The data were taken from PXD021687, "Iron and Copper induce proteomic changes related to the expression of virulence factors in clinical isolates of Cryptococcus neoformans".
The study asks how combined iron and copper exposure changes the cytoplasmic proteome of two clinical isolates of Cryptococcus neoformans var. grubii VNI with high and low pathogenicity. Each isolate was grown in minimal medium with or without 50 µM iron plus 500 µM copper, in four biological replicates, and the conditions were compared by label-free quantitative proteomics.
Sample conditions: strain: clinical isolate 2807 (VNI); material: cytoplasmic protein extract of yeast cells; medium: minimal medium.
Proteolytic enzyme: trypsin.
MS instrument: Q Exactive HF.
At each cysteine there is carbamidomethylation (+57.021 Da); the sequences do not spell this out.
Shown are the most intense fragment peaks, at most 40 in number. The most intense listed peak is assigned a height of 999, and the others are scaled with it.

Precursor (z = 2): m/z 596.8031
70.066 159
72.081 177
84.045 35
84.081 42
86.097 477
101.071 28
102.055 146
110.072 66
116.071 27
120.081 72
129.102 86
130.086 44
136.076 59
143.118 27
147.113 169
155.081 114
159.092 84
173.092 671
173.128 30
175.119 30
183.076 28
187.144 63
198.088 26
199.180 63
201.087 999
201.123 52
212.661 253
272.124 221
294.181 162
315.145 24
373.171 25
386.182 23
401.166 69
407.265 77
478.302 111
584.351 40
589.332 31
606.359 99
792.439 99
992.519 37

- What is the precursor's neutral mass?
  First m/z − 1.00728, then × 2: 1191.592 Da.

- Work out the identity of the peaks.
  y1+ +K (147.113), y2+ +F (294.181), y3+ +L (407.265), y4+ +A (478.302), y5+ +Q (606.359), y6+ +W (792.439), y8+ +AE (992.519), b2+ +AE (201.087), b3+ +A (272.124), b4+ +E (401.166), y1-H2O+ (129.102), y1-NH3+ (130.086), y5-NH3+ (589.332), b2-H2O+ (183.076), a2+ (173.092), a4+ (373.171), internal-WQ (315.145), internal-WQA (386.182), imm(E-H2O) (84.045), imm(K-NH3) (84.081), imm(L/I) (86.097), imm(Q) (101.071), imm(E) (102.055), imm(F) (120.081), imm(W) (159.092)

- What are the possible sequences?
  AEAEWQALFK (prob. 99%)

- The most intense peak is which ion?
  The ion b2+ gives the peak at m/z 201.087; it corresponds to the first 2 residues (AE), charge 1+.

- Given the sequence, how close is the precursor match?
  Using the theoretical m/z of 596.8035, one obtains an error of -0.7 ppm.